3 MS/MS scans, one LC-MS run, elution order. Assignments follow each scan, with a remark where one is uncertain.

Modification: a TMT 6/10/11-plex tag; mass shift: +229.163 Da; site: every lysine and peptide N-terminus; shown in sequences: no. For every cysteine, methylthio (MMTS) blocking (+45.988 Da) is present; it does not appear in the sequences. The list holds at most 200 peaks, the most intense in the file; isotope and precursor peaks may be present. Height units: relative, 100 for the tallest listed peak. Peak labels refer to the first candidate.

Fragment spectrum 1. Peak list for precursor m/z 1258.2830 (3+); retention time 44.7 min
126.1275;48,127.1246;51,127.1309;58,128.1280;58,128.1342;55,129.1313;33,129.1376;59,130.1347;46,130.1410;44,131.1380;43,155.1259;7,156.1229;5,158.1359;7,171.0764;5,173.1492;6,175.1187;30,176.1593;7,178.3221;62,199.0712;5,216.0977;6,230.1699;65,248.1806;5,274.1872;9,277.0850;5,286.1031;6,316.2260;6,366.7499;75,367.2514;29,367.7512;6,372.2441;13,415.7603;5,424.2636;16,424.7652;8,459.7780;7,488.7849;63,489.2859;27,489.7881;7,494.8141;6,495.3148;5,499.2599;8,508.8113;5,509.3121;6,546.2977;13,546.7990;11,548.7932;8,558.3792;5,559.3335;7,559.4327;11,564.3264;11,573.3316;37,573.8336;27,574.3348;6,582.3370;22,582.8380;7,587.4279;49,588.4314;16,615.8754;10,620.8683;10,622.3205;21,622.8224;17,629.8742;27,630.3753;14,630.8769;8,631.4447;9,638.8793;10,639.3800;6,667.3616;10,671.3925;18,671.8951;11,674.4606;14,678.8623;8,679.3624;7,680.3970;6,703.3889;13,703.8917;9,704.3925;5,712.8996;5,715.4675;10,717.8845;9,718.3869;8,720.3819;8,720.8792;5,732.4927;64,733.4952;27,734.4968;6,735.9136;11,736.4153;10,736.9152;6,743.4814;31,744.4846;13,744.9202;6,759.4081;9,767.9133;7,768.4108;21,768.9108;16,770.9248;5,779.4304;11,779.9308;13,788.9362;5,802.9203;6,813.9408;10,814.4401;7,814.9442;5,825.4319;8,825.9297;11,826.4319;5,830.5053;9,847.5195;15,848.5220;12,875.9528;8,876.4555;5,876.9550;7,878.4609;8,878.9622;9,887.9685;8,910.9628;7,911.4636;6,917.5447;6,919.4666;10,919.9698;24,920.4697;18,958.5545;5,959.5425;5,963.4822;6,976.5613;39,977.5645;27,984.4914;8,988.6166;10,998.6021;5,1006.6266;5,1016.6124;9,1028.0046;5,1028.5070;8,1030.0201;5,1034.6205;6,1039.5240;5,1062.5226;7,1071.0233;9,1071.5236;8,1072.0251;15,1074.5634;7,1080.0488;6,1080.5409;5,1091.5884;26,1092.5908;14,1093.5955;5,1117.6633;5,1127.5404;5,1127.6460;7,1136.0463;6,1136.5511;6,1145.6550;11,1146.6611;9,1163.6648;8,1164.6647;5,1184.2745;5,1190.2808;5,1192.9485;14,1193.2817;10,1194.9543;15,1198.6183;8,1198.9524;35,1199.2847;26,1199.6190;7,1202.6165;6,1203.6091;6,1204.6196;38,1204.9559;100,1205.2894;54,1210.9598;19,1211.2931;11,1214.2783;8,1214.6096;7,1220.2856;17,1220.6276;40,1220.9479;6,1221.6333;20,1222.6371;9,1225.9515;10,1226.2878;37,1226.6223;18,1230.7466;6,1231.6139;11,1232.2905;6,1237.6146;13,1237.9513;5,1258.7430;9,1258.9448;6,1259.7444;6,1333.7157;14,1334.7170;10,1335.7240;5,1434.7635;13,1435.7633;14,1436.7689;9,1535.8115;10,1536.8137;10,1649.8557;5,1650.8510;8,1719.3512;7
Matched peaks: 175.1187 y1, 274.1872 y2, 631.4447 y3, 316.2260 y3++, 732.4927 y4, 366.7499 y4++, 847.5195 y5, 424.2636 y5++, 976.5613 y6, 488.7849 y6++, 1091.5884 y7, 546.2977 y7++, 1333.7157 y9, 667.3616 y9++, 1434.7635 y10, 717.8845 y10++, 1535.8115 y11, 768.4108 y11++, 1649.8557 y12, 825.4319 y12++, 875.9528 y13++, 919.4666 y14++, 1071.0233 y17++, 587.4279 b1, 674.4606 b2, 622.3205 b7++, 678.8623 b8++, 715.4675 y4-NH3, 958.5545 y6-H2O, 959.5425 y6-NH3, 1074.5634 y7-NH3, 1202.6165 y8-H2O, 1203.6091 y8-NH3, 759.4081 y11-H2O++, 910.9628 y14-NH3++, 743.4814 b3-H3PO4, 372.2441 b3-H3PO4++, 830.5053 b4-H3PO4, 415.7603 b4-H3PO4++, 917.5447 b5-H3PO4, 499.2599 b5-H2O++, 1016.6124 b6-H3PO4, 508.8113 b6-H3PO4++, 548.7932 b6-H2O++, 1145.6550 b7-H3PO4, 573.3316 b7-H3PO4++, 629.8742 b8-H3PO4++, 703.3889 b9-H3PO4++, 767.9133 b10-H3PO4++, 559.4327 a1, 216.0977 internal-TN, 277.0850 internal-M[+15.9949]E, 558.3792 internal-TKV, 230.1699 tag ion, 126.1275 tag reporter, 127.1246 tag reporter, 127.1309 tag reporter, 128.1280 tag reporter, 128.1342 tag reporter, 129.1313 tag reporter, 129.1376 tag reporter, 130.1347 tag reporter, 130.1410 tag reporter, 131.1380 tag reporter, 367.2514 y4++ M+1, 367.7512 y4++ M+2, 424.7652 y5++ M+1, 489.2859 y6++ M+1, 489.7881 y6++ M+2, 509.3121 b6-H3PO4++ M+1, 546.7990 y7++ M+1, 573.8336 b7-H3PO4++ M+1, 574.3348 b7-H3PO4++ M+2, 588.4314 b1 M+1, 622.8224 b7++ M+1, 630.3753 b8-H3PO4++ M+1, 630.8769 b8-H3PO4++ M+2, 679.3624 b8++ M+1, 703.8917 b9-H3PO4++ M+1, 704.3925 b9-H3PO4++ M+2, 718.3869 y10++ M+1, 733.4952 y4 M+1, 734.4968 y4 M+2, 744.4846 b3-H3PO4 M+1, 768.9108 y11++ M+1, 825.9297 y12++ M+1, 826.4319 y12++ M+2, 848.5220 y5 M+1, 876.4555 y13++ M+1, 876.9550 y13++ M+2, 911.4636 y14-NH3++ M+1, 977.5645 y6 M+1, 1071.5236 y17++ M+1, 1072.0251 y17++ M+2, 1092.5908 y7 M+1, 1093.5955 y7 M+2, 1146.6611 b7-H3PO4 M+1, 1334.7170 y9 M+1, 1335.7240 y9 M+2, 1435.7633 y10 M+1, 1436.7689 y10 M+2, 1536.8137 y11 M+1, 1650.8510 y12 M+1
Peptide call: KSS[+79.9663]SSVQ[+0.9840]LM[+15.9949]ESSESTNTTIEDEDTKVR
Confidence in the match: very likely
Elemental formula: C143[13C]12H262N36[15N]3O64PS
Error: +1.4 ppm
Cleavages seen: 18 of 26
Protein match: Isoform Alpha KAP of Calcium/calmodulin-dependent protein kinase type II subunit alpha (Camk2a, P11798-2)

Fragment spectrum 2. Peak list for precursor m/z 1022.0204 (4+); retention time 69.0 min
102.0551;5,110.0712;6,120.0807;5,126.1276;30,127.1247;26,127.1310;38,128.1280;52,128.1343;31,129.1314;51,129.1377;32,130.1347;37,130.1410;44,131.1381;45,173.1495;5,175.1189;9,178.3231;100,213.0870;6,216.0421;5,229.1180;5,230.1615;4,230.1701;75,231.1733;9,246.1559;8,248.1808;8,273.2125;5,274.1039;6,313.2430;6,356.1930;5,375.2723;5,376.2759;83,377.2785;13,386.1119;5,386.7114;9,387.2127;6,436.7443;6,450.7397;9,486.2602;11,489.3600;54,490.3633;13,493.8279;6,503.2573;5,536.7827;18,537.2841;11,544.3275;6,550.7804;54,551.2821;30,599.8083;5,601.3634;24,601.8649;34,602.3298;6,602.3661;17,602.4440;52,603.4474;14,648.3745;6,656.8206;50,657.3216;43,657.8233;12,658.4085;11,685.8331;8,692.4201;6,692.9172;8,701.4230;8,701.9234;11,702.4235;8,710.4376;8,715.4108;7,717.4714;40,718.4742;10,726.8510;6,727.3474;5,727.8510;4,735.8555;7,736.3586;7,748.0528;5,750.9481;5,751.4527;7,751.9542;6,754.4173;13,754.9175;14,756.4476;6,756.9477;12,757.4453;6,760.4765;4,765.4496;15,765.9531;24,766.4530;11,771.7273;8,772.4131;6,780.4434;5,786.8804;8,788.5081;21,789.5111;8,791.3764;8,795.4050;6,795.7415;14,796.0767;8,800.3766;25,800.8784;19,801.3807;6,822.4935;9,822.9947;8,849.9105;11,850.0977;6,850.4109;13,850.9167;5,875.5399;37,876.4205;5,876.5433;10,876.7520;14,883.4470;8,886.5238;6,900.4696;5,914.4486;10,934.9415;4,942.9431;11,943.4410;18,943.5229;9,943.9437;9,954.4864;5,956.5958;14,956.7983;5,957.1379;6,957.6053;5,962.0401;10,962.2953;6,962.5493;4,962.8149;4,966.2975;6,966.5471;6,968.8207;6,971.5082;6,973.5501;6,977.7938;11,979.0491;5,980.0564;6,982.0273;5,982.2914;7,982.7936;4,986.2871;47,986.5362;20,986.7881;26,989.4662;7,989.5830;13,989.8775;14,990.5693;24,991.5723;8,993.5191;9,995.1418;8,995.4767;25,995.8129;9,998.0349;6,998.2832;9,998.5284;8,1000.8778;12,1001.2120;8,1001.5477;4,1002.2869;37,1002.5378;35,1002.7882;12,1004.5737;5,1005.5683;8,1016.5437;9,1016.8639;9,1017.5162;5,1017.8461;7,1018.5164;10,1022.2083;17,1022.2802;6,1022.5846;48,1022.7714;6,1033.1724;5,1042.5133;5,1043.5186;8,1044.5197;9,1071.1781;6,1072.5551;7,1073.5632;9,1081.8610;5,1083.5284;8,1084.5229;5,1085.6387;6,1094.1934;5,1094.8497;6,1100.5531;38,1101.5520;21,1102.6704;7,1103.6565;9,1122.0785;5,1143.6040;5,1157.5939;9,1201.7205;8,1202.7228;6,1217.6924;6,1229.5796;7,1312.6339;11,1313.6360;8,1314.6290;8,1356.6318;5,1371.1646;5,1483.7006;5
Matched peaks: 376.2759 y1, 489.3600 y2, 602.4440 y3, 717.4714 y4, 788.5081 y5, 875.5399 y6, 989.5830 y7, 1102.6704 y8, 1217.6924 y9, 772.4131 b4, 386.7114 b4++, 900.4696 b5, 450.7397 b5++, 971.5082 b6, 486.2602 b6++, 1100.5531 b7, 550.7804 b7++, 1312.6339 b9, 656.8206 b9++, 735.8555 b11++, 800.3766 b12++, 849.9105 b13++, 942.9431 b15++, 748.0528 b16+++, 771.7273 b17+++, 795.4050 b18+++, 876.4205 b19+++, 956.7983 b21+++, 995.1418 b22+++, 1085.6387 y8-NH3, 883.4470 b5-NH3, 954.4864 b6-NH3, 1083.5284 b7-NH3, 726.8510 b11-H2O++, 791.3764 b12-H2O++, 1483.7006 b22-NH3++, 1072.5551 a7, 1017.5162 prec-H2O++++, 274.1039 internal-DGT, 386.1119 internal-AAY[+79.9663], 544.3275 internal-ADK, 102.0551 imm E, 216.0421 imm Y(ph), 230.1701 tag ion, 126.1276 tag reporter, 127.1247 tag reporter, 127.1310 tag reporter, 128.1280 tag reporter, 128.1343 tag reporter, 129.1314 tag reporter, 129.1377 tag reporter, 130.1347 tag reporter, 130.1410 tag reporter, 131.1381 tag reporter, 231.1733 tag ion M+1, 377.2785 y1 M+1, 387.2127 b4++ M+1, 490.3633 y2 M+1, 551.2821 b7++ M+1, 603.4474 y3 M+1, 657.3216 b9++ M+1, 657.8233 b9++ M+2, 718.4742 y4 M+1, 727.3474 b11-H2O++ M+1, 727.8510 b11-H2O++ M+2, 736.3586 b11++ M+1, 789.5111 y5 M+1, 795.7415 b18+++ M+1, 796.0767 b18+++ M+2, 800.8784 b12++ M+1, 801.3807 b12++ M+2, 850.4109 b13++ M+1, 850.9167 b13++ M+2, 876.5433 y6 M+1, 876.7520 b19+++ M+1, 943.4410 b15++ M+1, 943.9437 b15++ M+2, 957.1379 b21+++ M+1, 995.4767 b22+++ M+1, 995.8129 b22+++ M+2, 1073.5632 a7 M+1, 1084.5229 b7-NH3 M+1, 1101.5520 b7 M+1, 1313.6360 b9 M+1, 1314.6290 b9 M+2
Peptide call: QREEQAEPDGTEVADKAAY[+79.9663]LQN[+0.9840]LNSADLLK
Confidence in the match: toss-up
Other possibilities: QREEQAEPDGTEVADKAAY[+79.9663]LQNLN[+0.9840]SADLLK [toss-up]; QREEQAEPDGTEVADKAAY[+79.9663]LQNLNSADLLK via the M+1 peak [long shot]
Either deamidation, or the instrument picked a heavier isotope.
Protein match: Myosin-1 (Myh1, Q5SX40)

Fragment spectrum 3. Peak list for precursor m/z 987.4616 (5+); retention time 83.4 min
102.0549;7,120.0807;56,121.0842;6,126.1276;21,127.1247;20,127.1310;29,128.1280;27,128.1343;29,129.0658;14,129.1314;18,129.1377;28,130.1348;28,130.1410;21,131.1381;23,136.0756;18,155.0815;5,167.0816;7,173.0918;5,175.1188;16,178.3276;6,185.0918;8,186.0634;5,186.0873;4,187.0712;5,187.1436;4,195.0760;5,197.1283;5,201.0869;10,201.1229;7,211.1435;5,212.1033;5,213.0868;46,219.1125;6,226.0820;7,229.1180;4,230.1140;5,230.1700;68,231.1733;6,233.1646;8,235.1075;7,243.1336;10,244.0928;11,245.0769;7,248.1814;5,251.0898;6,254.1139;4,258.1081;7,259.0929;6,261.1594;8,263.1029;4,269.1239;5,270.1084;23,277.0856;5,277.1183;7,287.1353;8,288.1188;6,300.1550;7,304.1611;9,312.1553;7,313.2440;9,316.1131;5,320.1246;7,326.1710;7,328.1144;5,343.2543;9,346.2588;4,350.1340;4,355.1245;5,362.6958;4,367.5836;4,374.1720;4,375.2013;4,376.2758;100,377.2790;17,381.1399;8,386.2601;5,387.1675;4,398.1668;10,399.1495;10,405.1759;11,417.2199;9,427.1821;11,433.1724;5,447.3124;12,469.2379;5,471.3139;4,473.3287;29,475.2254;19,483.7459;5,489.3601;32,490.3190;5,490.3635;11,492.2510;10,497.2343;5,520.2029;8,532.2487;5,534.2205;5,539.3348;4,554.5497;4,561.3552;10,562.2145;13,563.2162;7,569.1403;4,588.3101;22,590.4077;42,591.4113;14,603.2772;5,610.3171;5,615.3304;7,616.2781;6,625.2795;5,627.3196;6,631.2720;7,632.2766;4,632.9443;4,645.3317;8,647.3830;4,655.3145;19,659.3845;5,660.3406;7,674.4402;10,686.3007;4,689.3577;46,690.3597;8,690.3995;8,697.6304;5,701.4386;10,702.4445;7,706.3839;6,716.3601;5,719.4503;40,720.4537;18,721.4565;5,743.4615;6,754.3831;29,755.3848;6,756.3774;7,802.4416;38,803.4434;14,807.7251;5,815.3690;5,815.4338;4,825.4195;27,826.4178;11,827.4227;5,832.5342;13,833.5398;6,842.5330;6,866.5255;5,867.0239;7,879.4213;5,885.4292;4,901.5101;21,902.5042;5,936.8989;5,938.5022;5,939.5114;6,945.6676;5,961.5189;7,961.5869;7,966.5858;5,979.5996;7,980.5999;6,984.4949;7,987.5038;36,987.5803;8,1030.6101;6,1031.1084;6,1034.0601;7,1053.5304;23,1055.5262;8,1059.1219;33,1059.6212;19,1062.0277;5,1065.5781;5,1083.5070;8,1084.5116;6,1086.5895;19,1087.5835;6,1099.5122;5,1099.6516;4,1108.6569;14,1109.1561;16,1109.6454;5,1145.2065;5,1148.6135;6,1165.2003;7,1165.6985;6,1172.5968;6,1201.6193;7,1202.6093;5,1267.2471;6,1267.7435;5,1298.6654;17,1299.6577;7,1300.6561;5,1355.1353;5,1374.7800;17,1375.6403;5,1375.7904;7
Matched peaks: 175.1188 y1, 304.1611 y2, 475.2254 y4, 588.3101 y5, 689.3577 y6, 802.4416 y7, 901.5101 y8, 1086.5895 y10, 1201.6193 y11, 1298.6654 y12, 706.3839 y13++, 343.2543 b1, 492.2510 b2, 655.3145 b3, 754.3831 b4, 825.4195 b5, 938.5022 b6, 1053.5304 b7, 287.1353 y2-NH3, 1065.5781 y17-H3PO4++, 627.3196 a3, 270.1084 internal-PDG, 300.1550 internal-ALD, 320.1246 internal-M[+15.9949]AT, 326.1710 internal-LPD, 398.1668 internal-PDGQ, 497.2343 internal-PDGQV, 520.2029 internal-FENE, 610.3171 internal-PDGQVI, 102.0549 imm E, 120.0807 imm F, 136.0756 imm Y, 230.1700 tag ion, 126.1276 tag reporter, 127.1247 tag reporter, 127.1310 tag reporter, 128.1280 tag reporter, 128.1343 tag reporter, 129.1314 tag reporter, 129.1377 tag reporter, 130.1348 tag reporter, 130.1410 tag reporter, 131.1381 tag reporter, 121.0842 imm F M+1, 231.1733 tag ion M+1, 690.3597 y6 M+1, 755.3848 b4 M+1, 803.4434 y7 M+1, 826.4178 b5 M+1, 827.4227 b5 M+2, 939.5114 b6 M+1, 1087.5835 y10 M+1, 1299.6577 y12 M+1, 1300.6561 y12 M+2
Peptide call: LCYVALDFENEM[+15.9949]ATAAS[+79.9663]SSSLEKS[+79.9663]YELPDGQVITIGNER via the M+2 peak
Confidence in the match: long shot
Other possibilities: LCYVALDFENEM[+15.9949]ATAASS[+79.9663]SSLEKS[+79.9663]YELPDGQVITIGNER via the M+2 peak [long shot]; LCYVALDFENEM[+15.9949]ATAASSS[+79.9663]SLEKS[+79.9663]YELPDGQVITIGNER via the M+2 peak [long shot]; LCYVALDFENEM[+15.9949]ATAASSSS[+79.9663]LEKS[+79.9663]YELPDGQVITIGNER via the M+2 peak [long shot]
Localization is not certain.

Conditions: organism=Mus musculus. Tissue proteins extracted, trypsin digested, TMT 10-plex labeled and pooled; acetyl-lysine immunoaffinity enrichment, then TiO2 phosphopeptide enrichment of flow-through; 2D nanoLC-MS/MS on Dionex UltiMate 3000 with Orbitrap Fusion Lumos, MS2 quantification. Enzyme: trypsin. The data come from Orbitrap Fusion Lumos.